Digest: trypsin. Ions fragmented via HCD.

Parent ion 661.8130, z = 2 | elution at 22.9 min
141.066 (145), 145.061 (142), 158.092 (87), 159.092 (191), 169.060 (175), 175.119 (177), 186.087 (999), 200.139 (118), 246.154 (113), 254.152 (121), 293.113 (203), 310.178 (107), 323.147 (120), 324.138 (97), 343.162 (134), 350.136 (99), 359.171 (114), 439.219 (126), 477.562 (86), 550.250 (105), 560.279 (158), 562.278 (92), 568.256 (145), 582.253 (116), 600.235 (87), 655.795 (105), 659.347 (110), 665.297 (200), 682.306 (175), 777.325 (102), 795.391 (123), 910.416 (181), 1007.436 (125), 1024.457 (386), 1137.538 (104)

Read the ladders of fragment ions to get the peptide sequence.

With a charge of 2+, the precursor at m/z 661.8130 amounts to 1321.611 Da as a neutral molecule.

With water plus a proton (19.018) as the starting point, the y ladder from the C-terminus reads:
y2 310.178: +291.160 = a gap that could be K + Y
y3 439.219: +129.041 = E
y4 568.256: +129.037 = E
y5 682.306: +114.050 = N
y6 795.391: +113.085 = L/I
y7 910.416: +115.025 = D
y8 1024.457: +114.041 = N
y9 1137.538: +113.081 = L/I
Last y ion to whole peptide (MH+): 185.08 = a gap that could be A + N, or G + Q

Result: (185.08 Da)LNDLNEE(291.160 Da), incomplete where a mass is shown. Leu and Ile weigh the same, so both are written L.

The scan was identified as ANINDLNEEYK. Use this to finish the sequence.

Gap 185.08 -> AN (185.080)
Gap 291.160 -> YK (291.158)
Its calculated mass is 1321.615 Da, and the precursor gives 1321.611.

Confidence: 99%
What each peak is: 158.092 (a2) | 169.060 (b2-NH3) | 186.087 (b2) | 293.113 (int(EY)) | 310.178 (y2) | 343.162 (int(IND)) | 439.219 (y3) | 550.250 (y4-H2O) | 560.279 (y9-H2O(2+)) | 568.256 (y4) | 682.306 (y5) | 795.391 (y6) | 910.416 (y7) | 1007.436 (y8-NH3) | 1024.457 (y8) | 1137.538 (y9)